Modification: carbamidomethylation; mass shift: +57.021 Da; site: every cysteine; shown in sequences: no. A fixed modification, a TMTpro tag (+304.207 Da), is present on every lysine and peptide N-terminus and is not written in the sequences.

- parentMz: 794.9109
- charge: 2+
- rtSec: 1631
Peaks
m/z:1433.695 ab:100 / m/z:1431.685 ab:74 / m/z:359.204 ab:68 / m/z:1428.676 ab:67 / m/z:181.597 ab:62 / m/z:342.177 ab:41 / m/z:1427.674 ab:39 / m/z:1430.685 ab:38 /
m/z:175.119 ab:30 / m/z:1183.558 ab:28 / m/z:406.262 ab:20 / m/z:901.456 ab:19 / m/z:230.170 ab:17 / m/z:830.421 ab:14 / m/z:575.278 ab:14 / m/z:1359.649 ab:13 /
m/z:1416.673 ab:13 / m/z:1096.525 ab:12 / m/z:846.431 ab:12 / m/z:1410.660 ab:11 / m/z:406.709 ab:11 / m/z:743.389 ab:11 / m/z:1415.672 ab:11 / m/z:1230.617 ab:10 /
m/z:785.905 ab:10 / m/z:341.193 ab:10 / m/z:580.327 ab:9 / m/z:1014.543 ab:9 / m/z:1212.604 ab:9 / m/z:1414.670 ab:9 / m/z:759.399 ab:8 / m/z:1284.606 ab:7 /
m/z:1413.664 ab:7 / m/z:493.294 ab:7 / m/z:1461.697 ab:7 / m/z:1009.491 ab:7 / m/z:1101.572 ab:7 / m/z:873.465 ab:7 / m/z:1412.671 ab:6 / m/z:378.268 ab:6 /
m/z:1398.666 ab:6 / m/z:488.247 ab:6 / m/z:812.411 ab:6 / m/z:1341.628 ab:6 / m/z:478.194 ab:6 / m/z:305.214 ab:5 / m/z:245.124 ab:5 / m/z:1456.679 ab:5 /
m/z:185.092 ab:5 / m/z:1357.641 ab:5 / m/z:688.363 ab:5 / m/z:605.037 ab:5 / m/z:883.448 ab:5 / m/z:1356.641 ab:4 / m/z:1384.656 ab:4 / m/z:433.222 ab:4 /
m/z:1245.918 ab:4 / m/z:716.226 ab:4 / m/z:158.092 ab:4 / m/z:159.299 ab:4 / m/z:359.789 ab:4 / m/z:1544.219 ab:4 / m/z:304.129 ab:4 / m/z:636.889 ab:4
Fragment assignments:
y1	175.119
y3	359.204
y4	488.247
y5	575.278
y6	688.363
y7	759.399
y8	846.431
y9	1009.491
y10	1096.525
y11	1183.558
b1	406.262
b2	493.294
b3	580.327
b4	743.389
b5	830.421
b6	901.456
b7	1014.543
b8	1101.572
b9	1230.617
y1-NH3	158.092
y2-NH3	245.124
y3-H2O	341.193
y3-NH3	342.177
b5-H2O	812.411
b6-H2O	883.448
b9-H2O	1212.604
a1	378.268
a6	873.465
p-H2O^2	785.905
int PS	185.092
cleaved tag	305.214
Match: TSSYSALSEPSR (99%)
Modified residues: only the fixed ones
Explained intensity: 42%
Backbone bonds with an ion: 10 of 11
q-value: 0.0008
From protein: Enoyl-[acyl-carrier-protein] reductase, mitochondrial (Mecr, Q9DCS3)
Position in protein: 31-42
Neutral mass: 1587.807 Da

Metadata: Source organism: Mus musculus. Experimental condition: material: liver; mixed channels: liver from 8 mouse strains (129S1/SvImJ, A/J, C57BL/6J, CAST/EiJ, NOD/ShiLtJ, NZO/HlLtJ, PWK/PhJ, WSB/EiJ). Peptides were generated by digestion with trypsin. Peptides were fragmented with HCD and the spectra were recorded on Orbitrap Eclipse.